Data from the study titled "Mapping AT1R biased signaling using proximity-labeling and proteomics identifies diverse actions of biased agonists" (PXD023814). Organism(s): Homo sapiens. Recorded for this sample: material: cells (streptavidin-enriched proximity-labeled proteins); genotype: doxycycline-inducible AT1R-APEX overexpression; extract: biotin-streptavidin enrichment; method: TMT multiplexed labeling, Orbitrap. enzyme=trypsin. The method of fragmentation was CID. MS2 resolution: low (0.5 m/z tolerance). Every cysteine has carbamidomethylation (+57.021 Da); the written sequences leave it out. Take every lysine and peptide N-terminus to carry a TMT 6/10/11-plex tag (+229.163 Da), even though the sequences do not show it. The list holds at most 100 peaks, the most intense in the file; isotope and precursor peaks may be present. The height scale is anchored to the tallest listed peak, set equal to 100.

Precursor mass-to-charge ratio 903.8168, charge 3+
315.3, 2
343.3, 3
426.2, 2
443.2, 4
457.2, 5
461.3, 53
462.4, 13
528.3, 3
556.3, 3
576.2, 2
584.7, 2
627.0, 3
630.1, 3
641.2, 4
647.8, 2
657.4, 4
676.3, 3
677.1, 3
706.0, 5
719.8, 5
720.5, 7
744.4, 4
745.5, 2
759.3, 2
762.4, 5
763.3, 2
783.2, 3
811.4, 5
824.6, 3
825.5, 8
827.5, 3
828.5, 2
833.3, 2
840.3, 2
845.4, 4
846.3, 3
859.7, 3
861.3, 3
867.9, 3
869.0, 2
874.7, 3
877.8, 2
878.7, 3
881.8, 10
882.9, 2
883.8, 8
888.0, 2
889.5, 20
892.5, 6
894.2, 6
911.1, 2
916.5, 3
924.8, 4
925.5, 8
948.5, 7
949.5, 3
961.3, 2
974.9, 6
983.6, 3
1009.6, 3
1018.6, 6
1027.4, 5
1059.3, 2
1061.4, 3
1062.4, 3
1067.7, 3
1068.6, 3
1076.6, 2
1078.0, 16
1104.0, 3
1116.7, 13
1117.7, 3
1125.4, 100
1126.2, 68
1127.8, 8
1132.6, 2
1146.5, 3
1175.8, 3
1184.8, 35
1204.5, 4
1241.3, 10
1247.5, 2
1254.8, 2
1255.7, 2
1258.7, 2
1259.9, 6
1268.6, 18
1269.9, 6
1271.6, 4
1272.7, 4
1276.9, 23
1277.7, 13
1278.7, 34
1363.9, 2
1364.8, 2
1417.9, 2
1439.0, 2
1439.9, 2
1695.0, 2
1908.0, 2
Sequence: no peptide assigned
Neutral mass: 2708.429 Da